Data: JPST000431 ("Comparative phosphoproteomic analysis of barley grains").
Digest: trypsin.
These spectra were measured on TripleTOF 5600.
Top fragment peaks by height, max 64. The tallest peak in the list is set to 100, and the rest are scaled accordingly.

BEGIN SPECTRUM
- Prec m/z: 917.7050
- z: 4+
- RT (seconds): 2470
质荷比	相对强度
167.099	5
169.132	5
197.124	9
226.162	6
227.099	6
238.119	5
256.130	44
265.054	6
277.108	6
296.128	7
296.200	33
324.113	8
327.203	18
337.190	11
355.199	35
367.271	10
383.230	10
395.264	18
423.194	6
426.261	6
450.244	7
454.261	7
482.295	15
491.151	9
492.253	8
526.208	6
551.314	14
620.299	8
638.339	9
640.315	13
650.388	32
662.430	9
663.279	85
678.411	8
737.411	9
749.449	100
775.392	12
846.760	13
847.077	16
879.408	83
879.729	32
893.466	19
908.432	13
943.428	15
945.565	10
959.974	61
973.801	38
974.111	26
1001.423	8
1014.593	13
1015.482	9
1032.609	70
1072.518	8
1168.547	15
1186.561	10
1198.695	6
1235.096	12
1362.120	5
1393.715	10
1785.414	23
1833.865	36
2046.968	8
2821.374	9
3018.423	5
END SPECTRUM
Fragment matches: [(1168.547, "y10"), (959.974, "y19²⁺"), (640.315, "y19³⁺"), (2046.968, "y20"), (1186.561, "y23²⁺"), (879.408, "y25³⁺"), (1362.120, "y26²⁺"), (908.432, "y26³⁺"), (973.801, "y28³⁺"), (3018.423, "y29"), (256.130, "b3"), (355.199, "b4"), (551.314, "b6"), (650.388, "b7"), (749.449, "b8"), (945.565, "b10"), (1032.609, "b11"), (1393.715, "b14"), (1015.482, "y20-NH3²⁺"), (2821.374, "y28-H3PO4"), (238.119, "b3-H2O"), (337.190, "b4-H2O"), (1014.593, "b11-H2O"), (1198.695, "b13-H3PO4"), (327.203, "a4"), (383.230, "VPVS internal"), (395.264, "VPVV internal"), (491.151, "PS(+79.97)PE internal")]
Assignment: SPAVPVVVPVSPS(+79.97)PEVQPAGGDGAPKPQPEEQQQGK
P(correct): 85%
Precursor mass error: -0.6 ppm
Intensity explained: 57%
Backbone bonds with an ion: 12 of 35
Measured neutral mass: 3666.791 Da
Order taken from the database: S1-A3, P5-V6, P9-V10, P12-S13, E15-V16, P18-K26, P27-K36